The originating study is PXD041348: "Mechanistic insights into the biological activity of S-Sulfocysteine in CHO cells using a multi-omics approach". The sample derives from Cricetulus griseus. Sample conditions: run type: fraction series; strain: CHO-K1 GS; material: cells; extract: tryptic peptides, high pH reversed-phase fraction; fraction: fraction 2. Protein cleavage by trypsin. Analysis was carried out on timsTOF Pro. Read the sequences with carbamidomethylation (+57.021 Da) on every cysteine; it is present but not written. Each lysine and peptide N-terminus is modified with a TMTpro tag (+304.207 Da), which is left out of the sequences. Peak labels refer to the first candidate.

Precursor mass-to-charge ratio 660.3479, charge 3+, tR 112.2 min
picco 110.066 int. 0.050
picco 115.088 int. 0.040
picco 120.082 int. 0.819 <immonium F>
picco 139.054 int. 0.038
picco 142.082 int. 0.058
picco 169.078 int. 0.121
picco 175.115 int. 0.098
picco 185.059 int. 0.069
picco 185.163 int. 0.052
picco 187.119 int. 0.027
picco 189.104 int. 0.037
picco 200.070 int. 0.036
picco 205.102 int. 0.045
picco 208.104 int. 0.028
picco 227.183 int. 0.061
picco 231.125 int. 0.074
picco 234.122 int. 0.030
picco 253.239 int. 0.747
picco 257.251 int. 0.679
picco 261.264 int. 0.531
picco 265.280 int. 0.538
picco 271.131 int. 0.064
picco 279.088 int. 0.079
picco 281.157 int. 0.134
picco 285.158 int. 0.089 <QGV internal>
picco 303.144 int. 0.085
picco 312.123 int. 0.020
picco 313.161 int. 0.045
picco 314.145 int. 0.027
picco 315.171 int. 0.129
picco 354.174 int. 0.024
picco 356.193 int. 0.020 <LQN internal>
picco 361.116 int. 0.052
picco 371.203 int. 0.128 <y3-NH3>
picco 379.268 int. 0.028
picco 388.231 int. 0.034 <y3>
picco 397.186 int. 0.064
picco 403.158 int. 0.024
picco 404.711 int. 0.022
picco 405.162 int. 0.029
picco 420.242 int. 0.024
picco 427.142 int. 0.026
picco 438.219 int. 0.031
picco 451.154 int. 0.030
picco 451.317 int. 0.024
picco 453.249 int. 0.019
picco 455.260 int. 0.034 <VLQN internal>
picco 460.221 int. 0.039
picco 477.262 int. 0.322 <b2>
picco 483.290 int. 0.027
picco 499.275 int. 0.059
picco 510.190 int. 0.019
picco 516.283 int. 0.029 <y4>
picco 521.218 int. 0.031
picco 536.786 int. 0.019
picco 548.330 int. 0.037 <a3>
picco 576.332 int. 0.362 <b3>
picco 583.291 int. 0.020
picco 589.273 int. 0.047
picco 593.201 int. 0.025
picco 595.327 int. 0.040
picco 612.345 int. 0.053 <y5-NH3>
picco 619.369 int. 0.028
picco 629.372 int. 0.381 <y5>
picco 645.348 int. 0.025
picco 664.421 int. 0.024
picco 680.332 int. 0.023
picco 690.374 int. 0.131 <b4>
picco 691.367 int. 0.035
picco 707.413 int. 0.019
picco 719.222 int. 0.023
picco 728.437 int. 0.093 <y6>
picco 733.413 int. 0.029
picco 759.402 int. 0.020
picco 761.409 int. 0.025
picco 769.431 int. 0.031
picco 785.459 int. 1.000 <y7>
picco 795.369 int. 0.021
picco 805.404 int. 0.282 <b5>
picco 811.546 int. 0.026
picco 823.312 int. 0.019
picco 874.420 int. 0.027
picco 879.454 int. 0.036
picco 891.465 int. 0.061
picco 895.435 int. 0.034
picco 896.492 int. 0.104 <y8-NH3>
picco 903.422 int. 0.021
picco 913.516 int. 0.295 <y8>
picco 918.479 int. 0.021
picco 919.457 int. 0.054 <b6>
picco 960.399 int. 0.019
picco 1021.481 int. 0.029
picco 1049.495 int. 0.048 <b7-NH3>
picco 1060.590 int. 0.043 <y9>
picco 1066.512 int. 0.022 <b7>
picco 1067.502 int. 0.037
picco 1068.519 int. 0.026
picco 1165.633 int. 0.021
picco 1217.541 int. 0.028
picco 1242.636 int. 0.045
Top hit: GDVNDNFQGVLQNVR
Certainty: 99%
Precursor error: +1.3 ppm
Cleavages seen: 11 of 14